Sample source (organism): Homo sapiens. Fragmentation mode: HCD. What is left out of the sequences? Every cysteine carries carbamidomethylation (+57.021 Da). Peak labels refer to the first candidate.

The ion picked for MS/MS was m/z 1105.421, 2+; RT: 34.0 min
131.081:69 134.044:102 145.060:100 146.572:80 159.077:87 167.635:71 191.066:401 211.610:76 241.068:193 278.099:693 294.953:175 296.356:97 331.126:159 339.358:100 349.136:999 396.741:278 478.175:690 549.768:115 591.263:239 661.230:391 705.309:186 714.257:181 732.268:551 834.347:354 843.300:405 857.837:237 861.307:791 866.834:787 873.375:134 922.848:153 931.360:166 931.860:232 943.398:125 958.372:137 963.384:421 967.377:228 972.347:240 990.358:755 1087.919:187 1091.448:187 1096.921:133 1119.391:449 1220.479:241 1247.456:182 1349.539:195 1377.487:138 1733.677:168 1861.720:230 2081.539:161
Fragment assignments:
- 349.136: y4
- 861.307: b8
- 990.358: b9
- 278.099: y3
- 478.175: y5
- 732.268: b7
- 1119.391: b10
- 963.384: y9
- 843.300: b8-H2O
- 191.066: y2
- 661.230: b6
- 834.347: y8
- 1220.479: y11
- 972.347: b9-H2O
- 591.263: y6
- 1861.720: b16
- 1349.539: y12
- 1091.448: y10
- 705.309: y7
- 1247.456: b11
- 714.257: b7-H2O
- 331.126: y4-H2O
- 1096.921: precursor-NH3++
- 134.044: y1
- 145.060: int(SG)
- 159.077: int(AS)
- 131.081: int(AS-CO)
Best hit: TEGDEEAEEEQEENLEASGD
Chance of being right: 99%
PTMs: none | Matched intensity: 70% | Source protein: X-ray repair cross-complementing protein 6 (XRCC6, P12956) | Observed mass: 2208.827 Da | Order not fixed by the main ion series: T1-E6